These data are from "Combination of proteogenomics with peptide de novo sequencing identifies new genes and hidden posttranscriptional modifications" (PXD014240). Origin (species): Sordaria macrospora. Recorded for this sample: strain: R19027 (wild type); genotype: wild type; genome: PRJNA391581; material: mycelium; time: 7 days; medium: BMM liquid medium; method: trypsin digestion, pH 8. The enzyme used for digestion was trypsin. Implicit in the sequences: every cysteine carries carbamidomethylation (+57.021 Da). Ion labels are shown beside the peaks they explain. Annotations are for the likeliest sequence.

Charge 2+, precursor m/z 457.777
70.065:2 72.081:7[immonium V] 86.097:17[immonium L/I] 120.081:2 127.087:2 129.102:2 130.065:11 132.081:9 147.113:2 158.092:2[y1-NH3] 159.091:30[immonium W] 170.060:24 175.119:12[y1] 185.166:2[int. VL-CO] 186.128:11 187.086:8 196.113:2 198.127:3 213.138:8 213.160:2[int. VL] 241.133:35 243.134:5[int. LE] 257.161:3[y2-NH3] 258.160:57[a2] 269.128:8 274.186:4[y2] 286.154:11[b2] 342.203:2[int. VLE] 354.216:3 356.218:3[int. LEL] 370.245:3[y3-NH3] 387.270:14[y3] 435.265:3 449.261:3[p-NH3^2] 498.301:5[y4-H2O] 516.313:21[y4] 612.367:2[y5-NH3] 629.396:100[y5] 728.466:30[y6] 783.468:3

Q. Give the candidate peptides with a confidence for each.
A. WVLELVR
Confidence: confident, 99%

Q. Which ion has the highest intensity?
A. The ion observed at m/z 629.396 is y5. It represents the last 5 residues (LELVR), charge 1+.

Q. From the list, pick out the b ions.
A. b2.